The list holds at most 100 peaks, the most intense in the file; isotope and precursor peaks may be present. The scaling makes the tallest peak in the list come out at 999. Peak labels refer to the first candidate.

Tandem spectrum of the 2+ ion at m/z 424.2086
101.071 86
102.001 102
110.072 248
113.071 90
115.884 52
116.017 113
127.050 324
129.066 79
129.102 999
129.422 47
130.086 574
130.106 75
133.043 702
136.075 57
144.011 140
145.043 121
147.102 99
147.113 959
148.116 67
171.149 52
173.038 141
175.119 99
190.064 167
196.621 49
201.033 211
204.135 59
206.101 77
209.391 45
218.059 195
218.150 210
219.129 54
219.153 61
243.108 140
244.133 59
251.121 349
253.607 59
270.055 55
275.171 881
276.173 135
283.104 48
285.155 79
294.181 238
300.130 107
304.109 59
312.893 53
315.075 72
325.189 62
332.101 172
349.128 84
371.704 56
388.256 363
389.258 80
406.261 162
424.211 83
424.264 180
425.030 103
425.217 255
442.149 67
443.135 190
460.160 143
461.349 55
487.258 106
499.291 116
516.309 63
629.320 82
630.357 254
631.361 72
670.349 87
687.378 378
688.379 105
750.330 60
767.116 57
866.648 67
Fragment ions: {"101.07": "imm Q", "129.07": "internal-GA", "129.10": "y1-H2O+", "130.09": "y1-NH3+", "130.11": "y1-H2O+ isotope", "133.04": "a1+", "147.11": "y1+", "148.12": "y1+ isotope", "190.06": "a2+", "218.06": "b2+", "218.15": "y2+", "219.15": "y2+ isotope", "243.11": "internal-NQ", "275.17": "y3+", "276.17": "y3+ isotope", "300.13": "internal-GNQ", "304.11": "a3+", "315.08": "b3-NH3+", "332.10": "b3+", "388.26": "y4+", "389.26": "y4+ isotope", "424.21": "precursor++", "442.15": "b4-H2O+", "443.14": "b4-NH3+", "460.16": "b4+", "499.29": "y5-NH3+", "516.31": "y5+", "630.36": "y6+", "631.36": "y6+ isotope", "670.35": "y7-NH3+", "687.38": "y7+", "688.38": "y7+ isotope"}
Proposed peptide: C(+57.02)GNQIGAK (confident)
Theoretical neutral mass: 846.4018 Da | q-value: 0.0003 | Taxon: Chlamydomonas reinhardtii | Measured neutral mass: 846.403 Da | Cleavage: one end was not made by the enzyme

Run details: Sample: Chlamydomonas reinhardtii. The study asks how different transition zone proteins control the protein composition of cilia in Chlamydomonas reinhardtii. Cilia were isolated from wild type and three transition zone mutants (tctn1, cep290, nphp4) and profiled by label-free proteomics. Protease: trypsin. The spectra come from Q Exactive HF, and fragmentation was by HCD.